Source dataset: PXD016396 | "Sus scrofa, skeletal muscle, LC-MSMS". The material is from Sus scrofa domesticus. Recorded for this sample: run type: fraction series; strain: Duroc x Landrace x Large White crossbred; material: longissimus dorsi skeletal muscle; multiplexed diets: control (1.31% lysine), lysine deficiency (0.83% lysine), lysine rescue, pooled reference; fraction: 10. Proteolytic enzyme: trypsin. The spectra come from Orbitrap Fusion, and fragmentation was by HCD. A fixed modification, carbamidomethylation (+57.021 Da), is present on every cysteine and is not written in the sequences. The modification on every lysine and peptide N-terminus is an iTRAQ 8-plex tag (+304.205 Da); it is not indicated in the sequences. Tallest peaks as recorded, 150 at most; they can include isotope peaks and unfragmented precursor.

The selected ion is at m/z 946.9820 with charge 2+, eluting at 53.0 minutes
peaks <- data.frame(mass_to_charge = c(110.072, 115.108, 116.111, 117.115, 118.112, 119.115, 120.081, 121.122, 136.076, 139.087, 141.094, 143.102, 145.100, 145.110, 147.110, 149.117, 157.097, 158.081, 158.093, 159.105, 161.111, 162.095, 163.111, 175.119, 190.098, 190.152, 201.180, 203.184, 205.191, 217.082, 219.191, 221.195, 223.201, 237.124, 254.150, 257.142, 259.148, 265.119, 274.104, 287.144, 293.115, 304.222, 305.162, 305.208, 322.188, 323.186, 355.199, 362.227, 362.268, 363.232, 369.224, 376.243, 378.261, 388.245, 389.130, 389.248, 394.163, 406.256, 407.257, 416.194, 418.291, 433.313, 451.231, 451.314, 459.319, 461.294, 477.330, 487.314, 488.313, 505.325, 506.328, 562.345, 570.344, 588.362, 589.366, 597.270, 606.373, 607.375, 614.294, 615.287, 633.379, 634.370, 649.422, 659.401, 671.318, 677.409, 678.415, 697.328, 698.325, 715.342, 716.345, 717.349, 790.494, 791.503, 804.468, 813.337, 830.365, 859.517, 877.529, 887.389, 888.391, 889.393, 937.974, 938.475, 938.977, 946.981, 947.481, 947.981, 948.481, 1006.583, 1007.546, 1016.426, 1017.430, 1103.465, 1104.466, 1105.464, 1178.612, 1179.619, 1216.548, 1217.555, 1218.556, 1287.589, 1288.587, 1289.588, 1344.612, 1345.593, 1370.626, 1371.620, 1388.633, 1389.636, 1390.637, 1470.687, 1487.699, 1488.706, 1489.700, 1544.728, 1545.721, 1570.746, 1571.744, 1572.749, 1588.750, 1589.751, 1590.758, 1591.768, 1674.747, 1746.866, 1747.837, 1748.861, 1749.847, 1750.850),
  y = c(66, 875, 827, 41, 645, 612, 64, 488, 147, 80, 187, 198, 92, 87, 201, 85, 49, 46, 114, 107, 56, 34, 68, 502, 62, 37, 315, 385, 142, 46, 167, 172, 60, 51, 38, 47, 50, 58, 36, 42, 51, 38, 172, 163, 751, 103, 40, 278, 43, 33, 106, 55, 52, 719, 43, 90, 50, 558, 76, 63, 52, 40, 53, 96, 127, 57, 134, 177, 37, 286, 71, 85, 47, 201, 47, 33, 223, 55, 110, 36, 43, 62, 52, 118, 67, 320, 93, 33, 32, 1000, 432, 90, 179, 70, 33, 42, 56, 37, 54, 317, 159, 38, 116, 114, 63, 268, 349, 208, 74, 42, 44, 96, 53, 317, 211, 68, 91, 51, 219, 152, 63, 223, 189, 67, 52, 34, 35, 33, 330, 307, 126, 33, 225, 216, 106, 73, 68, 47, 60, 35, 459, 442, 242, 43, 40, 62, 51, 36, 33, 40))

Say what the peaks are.
115.108 (tag reporter) | 116.111 (tag reporter) | 117.115 (tag reporter) | 118.112 (tag reporter) | 119.115 (tag reporter) | 121.122 (tag reporter) | 136.076 (imm Y) | 158.093 (y1-NH3) | 175.119 (y1) | 217.082 (int SE) | 237.124 (int TY-CO) | 265.119 (int TY) | 274.104 (int SEG) | 293.115 (int YE) | 305.162 (y2-NH3) | 322.188 (y2) | 378.261 (a1) | 389.130 (int SEGD) | 394.163 (int TYE) | 406.256 (b1) | 407.257 (b1 iso1) | 451.231 (y3) | 477.330 (a2) | 487.314 (b2-H2O) | 488.313 (b2-H2O iso1) | 505.325 (b2) | 506.328 (b2 iso1) | 588.362 (b3-H2O) | 589.366 (b3-H2O iso1) | 597.270 (y4-NH3) | 606.373 (b3) | 607.375 (b3 iso1) | 614.294 (y4) | 649.422 (a4) | 659.401 (b4-H2O) | 677.409 (b4) | 678.415 (b4 iso1) | 697.328 (y5-H2O) | 715.342 (y5) | 716.345 (y5 iso1) | 717.349 (y5 iso2) | 790.494 (b5) | 791.503 (b5 iso1) | 813.337 (y6-NH3) | 830.365 (y6) | 859.517 (b6-H2O) | 877.529 (b6) | 887.389 (y7) | 888.391 (y7 iso1) | 889.393 (y7 iso2) | 937.974 (parent-H2O^2) | 938.475 (parent-H2O^2 iso1) | 938.977 (parent-H2O^2 iso2) | 946.981 (parent^2) | 947.481 (parent^2 iso1) | 947.981 (parent^2 iso2) | 948.481 (parent^2 iso3) | 1006.583 (b7) | 1016.426 (y8) | 1017.430 (y8 iso1) | 1103.465 (y9) | 1104.466 (y9 iso1) | 1105.464 (y9 iso2) | 1178.612 (b9) | 1179.619 (b9 iso1) | 1216.548 (y10) | 1217.555 (y10 iso1) | 1218.556 (y10 iso2) | 1287.589 (y11) | 1288.587 (y11 iso1) | 1289.588 (y11 iso2) | 1370.626 (y12-H2O) | 1371.620 (y12-H2O iso1) | 1388.633 (y12) | 1389.636 (y12 iso1) | 1390.637 (y12 iso2) | 1470.687 (y13-NH3) | 1487.699 (y13) | 1488.706 (y13 iso1) | 1489.700 (y13 iso2)

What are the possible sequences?
TVTALSEGDTYEFR 0.99

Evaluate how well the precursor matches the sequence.
Using the theoretical m/z of 946.9808, one obtains an error of +1.3 ppm.

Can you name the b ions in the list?
b1, b2, b3, b4, b5, b6, b7 and b9.

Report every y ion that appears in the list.
y1, y2, y3, y4, y5, y6, y7, y8, y9, y10, y11, y12 and y13.

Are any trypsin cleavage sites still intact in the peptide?
The peptide contains none.